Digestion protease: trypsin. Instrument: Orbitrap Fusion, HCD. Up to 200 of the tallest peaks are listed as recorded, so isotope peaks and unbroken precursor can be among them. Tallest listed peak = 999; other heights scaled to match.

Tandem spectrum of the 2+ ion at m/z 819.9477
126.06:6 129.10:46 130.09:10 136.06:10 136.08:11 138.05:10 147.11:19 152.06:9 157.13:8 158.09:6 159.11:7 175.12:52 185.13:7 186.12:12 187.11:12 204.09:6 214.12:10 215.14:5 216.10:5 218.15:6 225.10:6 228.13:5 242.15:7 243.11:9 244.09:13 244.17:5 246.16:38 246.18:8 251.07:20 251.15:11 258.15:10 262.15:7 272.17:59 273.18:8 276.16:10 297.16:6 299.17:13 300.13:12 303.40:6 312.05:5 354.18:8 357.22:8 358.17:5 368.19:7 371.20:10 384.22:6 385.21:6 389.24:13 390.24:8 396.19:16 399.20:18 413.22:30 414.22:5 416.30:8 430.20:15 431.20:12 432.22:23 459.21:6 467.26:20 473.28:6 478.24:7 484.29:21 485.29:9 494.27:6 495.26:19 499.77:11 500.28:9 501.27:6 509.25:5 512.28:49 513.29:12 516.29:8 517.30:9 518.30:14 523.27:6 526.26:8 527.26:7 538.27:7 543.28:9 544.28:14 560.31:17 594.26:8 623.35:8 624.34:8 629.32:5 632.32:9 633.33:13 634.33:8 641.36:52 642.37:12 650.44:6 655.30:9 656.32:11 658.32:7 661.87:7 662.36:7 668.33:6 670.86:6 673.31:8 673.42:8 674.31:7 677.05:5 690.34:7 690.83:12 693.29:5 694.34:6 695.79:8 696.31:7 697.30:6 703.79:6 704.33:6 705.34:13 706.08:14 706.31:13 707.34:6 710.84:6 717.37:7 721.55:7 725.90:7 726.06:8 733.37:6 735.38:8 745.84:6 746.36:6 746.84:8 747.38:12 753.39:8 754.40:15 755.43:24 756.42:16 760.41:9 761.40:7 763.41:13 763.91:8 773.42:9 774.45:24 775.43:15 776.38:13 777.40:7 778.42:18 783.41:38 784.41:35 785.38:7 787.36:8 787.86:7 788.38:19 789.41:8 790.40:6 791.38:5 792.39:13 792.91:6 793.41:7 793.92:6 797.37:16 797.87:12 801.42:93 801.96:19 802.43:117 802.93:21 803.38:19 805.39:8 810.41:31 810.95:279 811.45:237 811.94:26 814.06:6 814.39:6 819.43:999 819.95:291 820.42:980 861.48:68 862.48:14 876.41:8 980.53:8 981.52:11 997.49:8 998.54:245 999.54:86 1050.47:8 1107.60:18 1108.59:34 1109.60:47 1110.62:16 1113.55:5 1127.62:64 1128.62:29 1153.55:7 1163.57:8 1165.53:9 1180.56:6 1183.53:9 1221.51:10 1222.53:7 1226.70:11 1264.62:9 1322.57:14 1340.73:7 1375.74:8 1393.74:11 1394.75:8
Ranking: unknown
Measured neutral mass: 1637.881 Da